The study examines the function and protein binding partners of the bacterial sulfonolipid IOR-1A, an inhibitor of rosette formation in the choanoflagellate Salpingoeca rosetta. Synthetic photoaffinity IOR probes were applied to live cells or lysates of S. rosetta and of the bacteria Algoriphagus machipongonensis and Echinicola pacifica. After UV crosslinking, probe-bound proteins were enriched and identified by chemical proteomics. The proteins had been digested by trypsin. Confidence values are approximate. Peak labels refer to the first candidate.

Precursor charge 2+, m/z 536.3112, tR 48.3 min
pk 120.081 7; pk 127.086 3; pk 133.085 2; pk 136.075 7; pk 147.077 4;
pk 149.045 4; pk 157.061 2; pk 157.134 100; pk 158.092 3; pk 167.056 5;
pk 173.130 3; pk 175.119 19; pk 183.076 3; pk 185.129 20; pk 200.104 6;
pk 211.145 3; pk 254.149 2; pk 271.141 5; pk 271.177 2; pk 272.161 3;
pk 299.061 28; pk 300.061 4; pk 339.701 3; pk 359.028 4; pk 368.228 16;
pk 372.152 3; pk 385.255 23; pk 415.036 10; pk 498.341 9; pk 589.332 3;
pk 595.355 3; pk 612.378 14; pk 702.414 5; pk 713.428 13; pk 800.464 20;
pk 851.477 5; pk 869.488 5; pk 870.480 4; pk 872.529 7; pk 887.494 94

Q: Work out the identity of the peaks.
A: 157.134 [a2]; 158.092 [y1-NH3]; 175.119 [y1]; 185.129 [b2]; 211.145 [internal LP]; 254.149 [b3-H2O]; 271.177 [y2-NH3]; 272.161 [b3]; 368.228 [y3-NH3]; 385.255 [y3]; 498.341 [y4]; 595.355 [y5-NH3]; 612.378 [y5]; 713.428 [y6]; 800.464 [y7]; 869.488 [y8-H2O]; 870.480 [y8-NH3]; 887.494 [y8]

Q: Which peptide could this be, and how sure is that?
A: AISSTNLPLR 99%

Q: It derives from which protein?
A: Splicing factor Prp8 (PTSG_00100, F2TVI8, Salpingoeca rosetta), residues 2267 to 2276.